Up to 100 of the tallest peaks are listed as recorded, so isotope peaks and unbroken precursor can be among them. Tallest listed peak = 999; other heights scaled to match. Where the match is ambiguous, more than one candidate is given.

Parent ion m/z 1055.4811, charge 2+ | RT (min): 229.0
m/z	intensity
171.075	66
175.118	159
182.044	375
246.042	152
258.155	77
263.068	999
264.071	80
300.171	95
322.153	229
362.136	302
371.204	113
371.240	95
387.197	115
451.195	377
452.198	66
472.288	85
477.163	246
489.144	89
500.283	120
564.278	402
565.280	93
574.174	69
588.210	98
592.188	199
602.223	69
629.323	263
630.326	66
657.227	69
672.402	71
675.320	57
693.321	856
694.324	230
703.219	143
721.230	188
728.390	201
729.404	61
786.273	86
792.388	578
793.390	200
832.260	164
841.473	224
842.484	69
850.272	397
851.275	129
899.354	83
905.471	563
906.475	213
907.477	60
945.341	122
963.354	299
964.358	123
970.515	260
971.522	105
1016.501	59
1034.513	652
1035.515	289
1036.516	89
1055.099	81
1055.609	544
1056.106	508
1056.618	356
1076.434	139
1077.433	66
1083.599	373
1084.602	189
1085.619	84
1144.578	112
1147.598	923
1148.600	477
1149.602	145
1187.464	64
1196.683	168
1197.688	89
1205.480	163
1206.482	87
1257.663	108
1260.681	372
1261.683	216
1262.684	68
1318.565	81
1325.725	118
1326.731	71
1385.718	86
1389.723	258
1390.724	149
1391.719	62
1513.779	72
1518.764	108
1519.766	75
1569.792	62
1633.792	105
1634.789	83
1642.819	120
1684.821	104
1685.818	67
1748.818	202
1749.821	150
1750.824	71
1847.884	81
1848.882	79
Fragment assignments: y1 +R = 175.12 | y2 +M[Oxidation] = 322.15 | y3 +E = 451.20 | y4 +L = 564.28 | y5 +E = 693.32 | y6 +V = 792.39 | y7 +L = 905.47 | y8 +E = 1034.51 | y9 +L = 1147.60 | y10 +I = 1260.68 | y11 +E = 1389.72 | y12 +E = 1518.76 | y13 +D = 1633.79 | y14 +D = 1748.82 | y15 +V = 1847.88 | b2 +DM[Oxidation] = 263.07 | b3 +V = 362.14 | b4 +D = 477.16 | b5 +D = 592.19 | b6 +E = 721.23 | b7 +E = 850.27 | b8 +I = 963.35 | b9 +L = 1076.43 | b10 +E = 1205.48 | b11 +L = 1318.57 | y2-CH4SO = 258.16 | y3-CH4SO = 387.20 | y4-CH4SO = 500.28 | y5-CH4SO = 629.32 | y6-CH4SO = 728.39 | y7-CH4SO = 841.47 | y8-CH4SO = 970.52 | y8-H2O = 1016.50 | y9-CH4SO = 1083.60 | y10-CH4SO = 1196.68 | y11-CH4SO = 1325.73 | y13-CH4SO = 1569.79 | y14-CH4SO = 1684.82 | b5-H2O = 574.17 | b6-H2O = 703.22 | b7-CH4SO = 786.27 | b7-H2O = 832.26 | b8-CH4SO = 899.35 | b8-H2O = 945.34 | b10-H2O = 1187.46 | int(DDEE) = 489.14 | b2 13C = 264.07 | y3 13C = 452.20 | y4 13C = 565.28 | y5-CH4SO 13C = 630.33 | y5 13C = 694.32 | y6 13C = 793.39 | y7-CH4SO 13C = 842.48 | b7 13C = 851.28 | y7 13C = 906.48 | y7 13C2 = 907.48 | b8 13C = 964.36 | y8-CH4SO 13C = 971.52 | y8 13C = 1035.52 | y8 13C2 = 1036.52 | b9 13C = 1077.43 | y9-CH4SO 13C = 1084.60 | y9 13C = 1148.60 | y9 13C2 = 1149.60 | y10-CH4SO 13C = 1197.69 | b10 13C = 1206.48 | y10 13C = 1261.68 | y10 13C2 = 1262.68 | y11-CH4SO 13C = 1326.73 | y11 13C = 1390.72 | y11 13C2 = 1391.72 | y12 13C = 1519.77 | y13 13C = 1634.79 | y14-CH4SO 13C = 1685.82 | y14 13C = 1749.82 | y14 13C2 = 1750.82 | y15 13C = 1848.88
Proposed sequence: DM[Oxidation]VDDEEILELVELEM[Oxidation]R (0.99)
Monoisotopic mass: 2108.9494 Da
Explained intensity: 82%
Bond coverage: 15 of 16
Neutral mass: 2108.948 Da
Stretches of unproven order: D1-M2

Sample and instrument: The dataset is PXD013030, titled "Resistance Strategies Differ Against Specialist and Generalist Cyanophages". Peptides were produced with trypsin as the protease. Instrument: Q Exactive; fragmentation: HCD.